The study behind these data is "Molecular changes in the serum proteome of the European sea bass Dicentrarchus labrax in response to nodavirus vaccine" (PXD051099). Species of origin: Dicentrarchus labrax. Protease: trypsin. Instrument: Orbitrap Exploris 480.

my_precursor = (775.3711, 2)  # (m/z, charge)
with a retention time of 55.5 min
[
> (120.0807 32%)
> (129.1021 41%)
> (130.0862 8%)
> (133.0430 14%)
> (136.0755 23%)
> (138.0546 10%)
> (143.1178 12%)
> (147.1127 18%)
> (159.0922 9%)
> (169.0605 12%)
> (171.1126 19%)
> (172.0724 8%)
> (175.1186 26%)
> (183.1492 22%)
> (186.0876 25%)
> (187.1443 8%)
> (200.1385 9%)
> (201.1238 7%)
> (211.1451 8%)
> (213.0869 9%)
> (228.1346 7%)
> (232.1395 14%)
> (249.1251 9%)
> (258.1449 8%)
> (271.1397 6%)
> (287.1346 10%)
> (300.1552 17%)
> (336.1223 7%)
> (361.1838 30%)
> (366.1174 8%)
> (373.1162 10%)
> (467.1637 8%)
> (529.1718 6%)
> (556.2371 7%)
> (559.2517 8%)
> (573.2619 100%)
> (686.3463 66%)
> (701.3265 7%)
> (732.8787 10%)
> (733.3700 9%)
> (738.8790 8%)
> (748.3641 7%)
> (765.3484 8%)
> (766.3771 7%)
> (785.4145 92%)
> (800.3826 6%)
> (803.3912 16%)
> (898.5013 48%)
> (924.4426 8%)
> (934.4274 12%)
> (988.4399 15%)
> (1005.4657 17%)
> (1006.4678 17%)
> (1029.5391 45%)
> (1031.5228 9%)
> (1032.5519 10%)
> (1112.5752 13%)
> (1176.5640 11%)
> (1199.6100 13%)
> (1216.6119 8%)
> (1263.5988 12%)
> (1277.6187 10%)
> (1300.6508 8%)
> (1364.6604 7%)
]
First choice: GQTSM[+15.9949]MIVLPDEGR (near certain)
Modifications: oxidation on M5
Formula: C63H108N18O23S2
Calculated mass: 1548.7276 Da
Precursor mass error: +0.0 ppm
Intensity explained: 57%
Cleavages seen: 11 of 13
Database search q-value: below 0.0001
Protein match: Serpin domain-containing protein (LOC127368456, A0A8C4H2Q1)
Organism: Dicentrarchus labrax
Neutral mass: 1548.728 Da
Residues whose order the peaks leave open: G1-Q2, P10-D11
Ions assigned: b2-NH3 169.0605; y1 175.1186; LP-CO internal 183.1492; b2 186.0876; LP internal 211.1451; PD internal 213.0869; y2 232.1395; b3 287.1346; TSM[+15.9949] internal 336.1223; y3 361.1838; SM[+15.9949]M internal 366.1174; TSM[+15.9949]M internal 467.1637; y5-NH3 556.2371; y5 573.2619; y6 686.3463; b7-CH4SO 701.3265; precursor-H2O²⁺ 766.3771; y7 785.4145; y8 898.5013; y9 1029.5391; y10-CH4SO 1112.5752; y10 1176.5640; y11-CH4SO 1199.6100; y11 1263.5988; y12-CH4SO 1300.6508; y12 1364.6604
Likely interfering peptide: VAEVC[+57.0215]PDC[+57.0215]SSPIAMDNAEVQK/3 at m/z 774.01, with y1 147.1127; b2 171.1126; b3 300.1552; b5 559.2517; y7 803.3912; y8 934.4274; y9 1005.4657